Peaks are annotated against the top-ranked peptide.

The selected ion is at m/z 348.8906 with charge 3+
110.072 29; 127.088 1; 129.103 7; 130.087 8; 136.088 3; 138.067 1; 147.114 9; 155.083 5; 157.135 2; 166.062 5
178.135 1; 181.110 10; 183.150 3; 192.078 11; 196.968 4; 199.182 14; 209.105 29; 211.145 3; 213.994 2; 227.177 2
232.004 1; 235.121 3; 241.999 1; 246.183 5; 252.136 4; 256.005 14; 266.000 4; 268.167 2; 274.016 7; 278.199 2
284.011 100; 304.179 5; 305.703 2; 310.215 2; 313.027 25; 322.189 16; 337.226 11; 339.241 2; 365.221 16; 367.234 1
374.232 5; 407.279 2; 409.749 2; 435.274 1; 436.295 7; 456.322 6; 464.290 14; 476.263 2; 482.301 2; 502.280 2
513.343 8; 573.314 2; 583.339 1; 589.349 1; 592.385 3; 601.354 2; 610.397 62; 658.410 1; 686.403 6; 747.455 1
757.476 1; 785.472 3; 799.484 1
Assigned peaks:
110.072	immonium H
129.103	y_1-18
130.087	y_1-17
147.114	y_1
199.182	a_2
227.177	b_2
246.183	y_2
252.136	int PGP
268.167	int GPL
305.703	y_6(2+)
310.215	int PLV
322.189	int LAH
365.221	int PGPL
367.234	int GPLV
374.232	y_7(2+)
407.279	a_4
409.749	y_8(2+)
435.274	b_4
456.322	y_4
464.290	int PGPLV
513.343	y_5
589.349	b_6
610.397	y_6
658.410	a_7
686.403	b_7
747.455	y_7
799.484	b_8
Top candidate: LLAHPGPLVK (0.99)
Modifications: none
Formula: C50H85N13O11
Monoisotopic mass: 1043.6492 Da
Precursor mass error: +0.8 ppm
Bond coverage: 8 of 9

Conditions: The biological source of the sample is Homo sapiens. Ion dissociation was performed by HCD.